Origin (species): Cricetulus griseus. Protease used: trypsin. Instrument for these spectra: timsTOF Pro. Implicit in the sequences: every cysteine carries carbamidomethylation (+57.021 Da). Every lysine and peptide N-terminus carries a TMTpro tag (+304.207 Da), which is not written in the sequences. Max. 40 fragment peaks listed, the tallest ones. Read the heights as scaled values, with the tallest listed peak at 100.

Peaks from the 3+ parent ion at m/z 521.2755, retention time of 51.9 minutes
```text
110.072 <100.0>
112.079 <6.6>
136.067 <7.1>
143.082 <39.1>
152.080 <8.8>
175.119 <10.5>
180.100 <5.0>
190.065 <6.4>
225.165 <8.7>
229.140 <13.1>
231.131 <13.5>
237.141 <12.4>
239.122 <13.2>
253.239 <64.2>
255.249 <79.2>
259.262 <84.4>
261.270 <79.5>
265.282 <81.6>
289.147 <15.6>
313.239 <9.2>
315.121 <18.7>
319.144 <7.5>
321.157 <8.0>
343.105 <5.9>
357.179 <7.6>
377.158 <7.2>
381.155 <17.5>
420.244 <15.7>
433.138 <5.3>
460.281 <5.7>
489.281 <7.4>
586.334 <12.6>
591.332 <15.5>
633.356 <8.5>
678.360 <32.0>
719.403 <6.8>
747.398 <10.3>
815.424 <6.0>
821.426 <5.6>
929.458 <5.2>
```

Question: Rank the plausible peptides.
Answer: DVNNHSMTAIR
Conf.: very high, 99%

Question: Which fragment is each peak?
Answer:
| m/z | ion |
|---|---|
| 110.072 | imm(H) |
| 175.119 | y1 |
| 420.244 | b1 |
| 460.281 | y4 |
| 591.332 | y5 |
| 633.356 | b3 |
| 678.360 | y6 |
| 719.403 | a4 |
| 747.398 | b4 |
| 815.424 | y7 |
| 929.458 | y8 |

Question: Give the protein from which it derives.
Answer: E3 ubiquitin-protein ligase MYCBP2 (Mycbp2, A0A8C2QK97), residues 439 to 449 (not unique: other genes encoding it, 1).

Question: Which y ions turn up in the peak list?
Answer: y1, y4, y5, y6, y7 and y8.